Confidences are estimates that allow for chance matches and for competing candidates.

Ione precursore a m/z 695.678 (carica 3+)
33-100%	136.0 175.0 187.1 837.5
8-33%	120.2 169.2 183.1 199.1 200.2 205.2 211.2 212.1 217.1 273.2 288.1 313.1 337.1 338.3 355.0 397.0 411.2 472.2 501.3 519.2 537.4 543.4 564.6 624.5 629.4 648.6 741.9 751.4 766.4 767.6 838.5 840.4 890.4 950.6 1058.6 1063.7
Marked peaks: y1 175.0, y2 288.1, y6 624.5, y8 766.4, y9 837.5, y10 950.6, y11 1063.7, b19-H2O++ 890.4, immonium Y 136.0, y9 13C 838.5
Top hit: YDDPNAM[Oxidation]GAALIAAAHAAGIR (prob. 90%)
Modified residues: oxidation on M7
Molecular formula: C89H141N27O29S
Explained intensity: 40%
Cleavages seen: 7 of 20
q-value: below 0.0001
Protein: Formiminoglutamate deiminase (hutF, A0QRN5)
Protein positions: 129-149
Taxon: Mycolicibacterium smegmatis
Precursor neutral mass: 2084.012 Da
Stretches of unproven order: Y1-A10, H16-G19

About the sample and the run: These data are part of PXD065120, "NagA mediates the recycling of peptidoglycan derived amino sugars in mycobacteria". The sample comes from Mycolicibacterium smegmatis. Whole-cell proteomics of Mycobacterium smegmatis wild type and a nagA deletion mutant grown in 7H9 medium to mid-exponential phase. The study asks how loss of the GlcNAc-6-P deacetylase NagA changes cell wall related protein abundance. Recorded for this sample: material: whole cells; medium: Middlebrook 7H9; time: mid-exponential phase (OD600 0.8); genotype: nagA deletion mutant. The protein sample was treated with trypsin for digestion. Spectra from Orbitrap Fusion. Expect fragment mass errors of up to 0.5 m/z.